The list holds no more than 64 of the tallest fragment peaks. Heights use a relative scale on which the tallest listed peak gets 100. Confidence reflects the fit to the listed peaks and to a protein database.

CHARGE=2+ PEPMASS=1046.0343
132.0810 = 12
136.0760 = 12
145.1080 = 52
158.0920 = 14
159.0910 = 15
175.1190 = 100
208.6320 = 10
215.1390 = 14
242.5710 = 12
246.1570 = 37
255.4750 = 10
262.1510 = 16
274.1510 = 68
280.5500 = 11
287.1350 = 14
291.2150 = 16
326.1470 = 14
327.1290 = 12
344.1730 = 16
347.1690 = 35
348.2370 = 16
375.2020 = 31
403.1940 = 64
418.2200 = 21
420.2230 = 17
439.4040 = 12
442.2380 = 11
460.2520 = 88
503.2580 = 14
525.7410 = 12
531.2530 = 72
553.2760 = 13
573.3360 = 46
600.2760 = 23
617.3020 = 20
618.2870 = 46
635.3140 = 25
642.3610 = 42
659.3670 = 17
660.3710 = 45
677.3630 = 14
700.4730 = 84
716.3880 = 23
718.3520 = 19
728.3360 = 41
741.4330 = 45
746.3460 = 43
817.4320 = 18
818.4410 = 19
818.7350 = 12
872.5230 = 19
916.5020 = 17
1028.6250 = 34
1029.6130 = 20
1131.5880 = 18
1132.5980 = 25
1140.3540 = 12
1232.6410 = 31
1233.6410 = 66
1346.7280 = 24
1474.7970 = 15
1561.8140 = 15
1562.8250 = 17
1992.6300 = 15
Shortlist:
* (+144.10)-EEQSQITSQVTGQIGWR (99%)
Modified residues: an iTRAQ 4-plex tag on the N-terminus; Chemical formula: C86[13C]3H143N26[15N]O31; Calculated monoisotopic mass: 2090.0514 Da; Error: +1.3 ppm; Intensity explained: 48%; Bond coverage: 13 of 16; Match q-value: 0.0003; Species: Mus musculus; Neutral mass: 2090.054 Da; Order not shown by the fragments: S8-Q9, Q13-I14, G15-W16
Interpreted peaks:
y1 +R	175.1190
y3 +GW	418.2200
y5 +QI	659.3670
y6 +G	716.3880
y7 +T	817.4320
y8 +V	916.5020
y10 +SQ	1131.5880
y11 +T	1232.6410
b1 +(+144.10)-E	274.1510
b2 +E	403.1940
b3 +Q	531.2530
b4 +S	618.2870
b5 +Q	746.3460
y1-NH3	158.0920
y2-NH3	344.1730
b4-H2O	600.2760
b5-H2O	728.3360
a1	246.1570
a2	375.2020
a3	503.2580
a5	718.3520
int. IT	215.1390
int. TGQ	287.1350
Imm-W	159.0910
intact tag	145.1080
y10 iso1	1132.5980

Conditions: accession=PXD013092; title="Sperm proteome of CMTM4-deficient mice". The material is from Mus musculus. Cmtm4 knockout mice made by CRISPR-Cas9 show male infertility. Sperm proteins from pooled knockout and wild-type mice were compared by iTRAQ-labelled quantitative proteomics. The protease here was trypsin. Instrument used: Q Exactive.